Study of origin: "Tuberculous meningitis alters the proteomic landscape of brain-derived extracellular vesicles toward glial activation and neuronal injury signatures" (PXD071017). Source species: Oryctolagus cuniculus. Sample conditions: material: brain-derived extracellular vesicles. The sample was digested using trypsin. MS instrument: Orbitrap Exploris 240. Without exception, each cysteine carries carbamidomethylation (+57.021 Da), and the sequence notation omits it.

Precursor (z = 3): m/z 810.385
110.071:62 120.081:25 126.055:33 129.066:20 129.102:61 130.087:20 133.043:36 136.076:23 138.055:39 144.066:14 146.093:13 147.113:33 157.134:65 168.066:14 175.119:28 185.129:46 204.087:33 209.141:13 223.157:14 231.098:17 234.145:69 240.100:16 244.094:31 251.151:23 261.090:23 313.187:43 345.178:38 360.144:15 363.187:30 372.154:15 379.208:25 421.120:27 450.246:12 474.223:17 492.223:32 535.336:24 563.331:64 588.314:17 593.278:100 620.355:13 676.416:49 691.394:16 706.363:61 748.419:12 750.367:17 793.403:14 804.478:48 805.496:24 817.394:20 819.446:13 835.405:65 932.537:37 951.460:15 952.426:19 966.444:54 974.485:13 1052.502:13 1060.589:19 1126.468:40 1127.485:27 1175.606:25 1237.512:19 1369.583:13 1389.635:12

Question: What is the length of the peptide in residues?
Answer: Its length is 20 residues.

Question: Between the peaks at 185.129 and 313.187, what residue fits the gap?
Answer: Measured gap 128.058 versus residue mass 128.059: a match to glutamine (Q).

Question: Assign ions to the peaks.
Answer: 147.113 (y1 +K), 234.145 (y2 +S), 363.187 (y3 +E), 593.278 (y5 +TE), 706.363 (y6 +I), 835.405 (y7 +E), 966.444 (y8 +M), 1126.468 (y9 +C), 185.129 (b2 +LA), 313.187 (b3 +Q), 563.331 (b5 +IH), 676.416 (b6 +I), 804.478 (b7 +Q), 932.537 (b8 +Q), 1060.589 (b9 +Q), 1175.606 (b10 +D), 588.314 (b10²⁺), 129.102 (y1-H2O), 130.087 (y1-NH3), 345.178 (y3-H2O), 474.223 (y4-H2O), 817.394 (y7-H2O), 1237.512 (y10-NH3), 157.134 (a2), 535.336 (a5), 223.157 (internal IH-CO), 231.098 (internal TE), 244.094 (internal QD), 251.151 (internal IH), 261.090 (internal ME), 360.144 (internal TEE), 372.154 (internal QQD), 379.208 (internal QIH), 421.120 (internal CME), 450.246 (internal AQIH), 110.071 (imm(H)), 133.043 (imm(C(cam)))

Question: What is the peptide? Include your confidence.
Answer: LAQIHIQQQDQCMEITEESK (confidence 0.99)

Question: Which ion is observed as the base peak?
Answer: What appears at m/z 593.278 is y5, namely the last 5 residues (TEESK), charge 1+.

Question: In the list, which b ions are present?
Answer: b2, b3, b5, b6, b7, b8, b9 and b10.

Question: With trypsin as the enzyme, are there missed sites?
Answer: None were missed.